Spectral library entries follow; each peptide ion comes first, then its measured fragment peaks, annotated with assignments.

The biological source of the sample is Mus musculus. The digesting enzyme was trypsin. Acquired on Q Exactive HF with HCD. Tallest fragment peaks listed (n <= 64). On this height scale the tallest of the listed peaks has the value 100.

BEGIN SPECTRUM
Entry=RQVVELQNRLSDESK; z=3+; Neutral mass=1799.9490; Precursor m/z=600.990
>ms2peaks
101.0710 3.4 = imm Q
102.0551 5.6 = imm E
110.0714 3.5
129.1023 34.0 = y1-H2O
130.0863 19.8 = y1-NH3
147.1128 27.9 = y1
157.1084 6.2
171.1491 5.3
173.1285 5.1 = LS-CO internal
199.1075 5.0
201.1230 3.8 = LS internal
216.1347 9.2 = y2-H2O
216.3412 16.9
216.3681 11.7
234.1448 46.7 = y2
301.3273 9.8
345.1758 12.6 = y3-H2O
363.1833 6.6 = y3
384.2351 5.3 = b3
483.3037 4.4 = b4
495.7658 4.4
496.2707 6.5
496.7607 3.4
504.7718 30.5
526.2937 3.7
527.7669 3.9
528.2605 3.9
536.7703 24.0
541.2980 5.7
551.7976 5.9
559.8143 11.4
560.3102 18.5
562.3185 6.7 = b9^2
562.6363 6.9
568.8198 100.0
583.7946 4.2
591.8146 11.3
592.3070 18.8
594.9869 10.6 = parent-H2O^3
595.3162 30.1 = y10^2
595.8097 3.9
595.9782 6.2
612.3444 17.8 = b5
662.3769 4.4 = b11^2
683.8978 4.5
711.3745 9.0 = b12-NH3^2
711.8788 9.8 = b12-NH3^2+i
719.8915 89.6 = b12^2
725.4313 4.8 = b6
770.4143 13.8
772.3831 4.7
775.8991 6.3 = b13-NH3^2
784.4117 67.7 = b13^2
801.4119 6.0
801.9264 9.2
802.4155 7.6
805.4189 3.9
805.9177 4.3
813.9322 12.3 = y14-H2O^2
818.9284 6.9 = b14-H2O^2
819.4235 10.0 = b14-NH3^2
827.9294 25.3 = b14^2
836.4395 4.5
836.9362 11.0
END SPECTRUM
Assignment confidence: almost certain

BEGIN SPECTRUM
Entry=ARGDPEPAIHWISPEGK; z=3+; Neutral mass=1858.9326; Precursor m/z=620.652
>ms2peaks
102.0557 8.7 = imm E
110.0716 55.6 = imm H
113.0711 16.6
120.0808 18.3
129.1023 33.8 = y1-H2O
130.0861 17.4 = y1-NH3
136.0755 13.7
147.1127 30.5 = y1
157.0971 9.5
159.0917 8.0 = imm W
161.0745 10.8
165.0755 7.1
169.0967 8.3
183.1491 100.0
185.0920 11.8
186.1233 8.8 = y2-H2O
204.1343 36.2 = y2
211.1439 36.6
216.1273 10.2
216.5202 18.2
216.5438 18.4
243.1342 6.7
294.1834 10.9
301.3416 7.6
318.1775 14.9
328.1499 7.8
340.1874 17.9
372.1769 12.6
400.1931 31.3 = b4
408.2086 7.3
429.2104 12.5
430.2296 19.6 = y4
446.2321 13.4
469.2287 19.3
477.2465 12.9 = y8^2
479.7957 7.9
517.2608 15.9 = y5
522.7646 24.5 = b10^2
528.7719 21.9
545.3042 20.1
582.3115 8.3
615.8021 14.4 = b11^2
617.8271 10.1 = y11^2
626.2867 21.4 = b6
630.3440 14.3 = y6
658.3873 22.4
672.3538 7.4
707.3569 6.8
715.8577 6.7 = b13^2
771.4750 12.3
794.3745 18.1 = b8
816.4235 24.0 = y7
866.4351 8.1
879.4678 14.2 = a9
900.5101 13.6
907.4624 28.1 = b9
953.4827 9.7 = y8
1012.5400 7.3
1029.5549 31.1
1044.5184 6.6 = b10
1051.5012 6.6
1052.5085 12.6
1056.5406 9.5
1143.6324 8.0
END SPECTRUM
Assignment confidence: almost certain